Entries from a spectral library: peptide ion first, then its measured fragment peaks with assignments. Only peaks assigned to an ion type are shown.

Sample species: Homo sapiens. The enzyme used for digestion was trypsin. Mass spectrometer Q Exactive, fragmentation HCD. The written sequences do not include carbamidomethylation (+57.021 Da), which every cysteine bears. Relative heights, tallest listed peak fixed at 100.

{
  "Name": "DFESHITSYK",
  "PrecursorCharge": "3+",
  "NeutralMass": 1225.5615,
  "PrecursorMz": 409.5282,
  "mz_values": [86.097, 120.081, 129.102, 235.108, 147.113, 110.072, 130.086, 136.076, 88.040, 498.252, 102.055, 225.098, 374.702, 336.130, 310.175, 611.337, 215.140, 197.129, 418.218, 473.735, 251.151, 223.155, 354.140, 187.144],
  "intensity_values": [100, 44, 35, 30, 26, 22, 17, 17, 9, 8, 7, 7, 7, 7, 6, 5, 5, 4, 4, 4, 4, 4, 3, 3],
  "assignment": ["Imm-L/I", "Imm-F", "y1-H2O", "a2", "y1", "Imm-H", "y1-NH3", "Imm-Y", "a1", "y4", "Imm-E", "int SH", "y6++", "int ESH-H2O", "y2", "y5", "int IT", "int IT-H2O", "y7++", "y8-H2O++", "int HI", "int HI-CO", "int ESH", "int IT-CO"]
}
Est. probability: 0.99

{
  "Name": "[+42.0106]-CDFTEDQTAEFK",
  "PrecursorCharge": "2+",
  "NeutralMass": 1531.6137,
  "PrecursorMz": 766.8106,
  "mz_values": [203.048, 120.081, 129.102, 318.075, 147.112, 294.180, 175.053, 1068.494, 405.212, 130.086, 967.439, 838.391, 494.259, 346.141, 595.308, 423.223, 723.361, 364.150],
  "intensity_values": [100, 95, 80, 57, 46, 41, 40, 38, 27, 23, 22, 21, 19, 18, 15, 13, 10, 10],
  "assignment": ["b1", "Imm-F", "y1-H2O", "b2", "y1", "y2", "a1", "y9", "y3-H2O", "y1-NH3", "y8", "y7", "y4", "int DFT-H2O", "y5", "y3", "y6", "int DFT"]
}
Est. probability: 0.90

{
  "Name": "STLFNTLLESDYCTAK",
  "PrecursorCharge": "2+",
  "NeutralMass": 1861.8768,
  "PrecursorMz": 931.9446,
  "mz_values": [284.160, 129.102, 1086.472, 642.293, 136.076, 973.390, 479.225, 147.112, 1199.558, 844.351, 189.087, 171.076, 197.129, 215.139, 218.150, 130.086, 319.198, 201.123, 261.158, 161.092, 1300.626, 1414.651, 233.164, 363.169, 302.171, 216.098, 345.156, 262.117, 757.314],
  "intensity_values": [100, 69, 61, 53, 45, 45, 39, 38, 37, 34, 31, 25, 18, 17, 16, 16, 16, 16, 15, 13, 13, 12, 12, 11, 11, 10, 10, 10, 9],
  "assignment": ["b3-H2O", "y1-H2O", "y9", "y5", "Imm-Y", "y8", "y4", "y1", "y10", "y7", "b2", "b2-H2O", "int TL-H2O", "int TL", "y2", "y1-NH3", "y3", "y2-NH3", "int LF", "a2", "y11", "y12", "int LF-CO", "int FNT", "b3", "int NT", "int FNT-H2O", "int FN", "y6"]
}
Est. probability: 0.99

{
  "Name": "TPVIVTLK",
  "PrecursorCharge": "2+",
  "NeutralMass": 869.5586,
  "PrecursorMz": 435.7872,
  "mz_values": [86.097, 70.066, 72.081, 129.102, 169.133, 147.113, 74.061, 84.081, 573.397, 197.128, 171.113, 185.165, 130.086, 385.262, 361.244, 672.464, 199.108, 213.159, 260.197, 460.313, 310.211, 201.123, 173.129, 296.196, 187.144, 298.176, 409.280, 314.206, 183.113, 215.139, 510.327, 413.276, 492.319, 769.514],
  "intensity_values": [100, 46, 39, 18, 18, 16, 15, 13, 12, 12, 11, 11, 10, 9, 9, 8, 8, 6, 6, 5, 5, 4, 4, 4, 3, 3, 3, 3, 3, 2, 2, 2, 1, 1],
  "assignment": ["Imm-L/I", "Imm-P", "Imm-V", "y1-H2O", "int PV-CO", "y1", "a1", "Imm-K-NH3", "y5", "int PV", "a2", "int VI-CO", "y1-NH3", "y7++", "y3", "y6", "b2", "int VI", "y2", "y4", "int PVI", "int VT", "int VT-CO", "int IVT-H2O", "int TL-CO", "b3", "int PVIV", "int IVT", "int VT-H2O", "int TL", "b5", "int VIVT", "b5-H2O", "y7"]
}
Est. probability: 0.99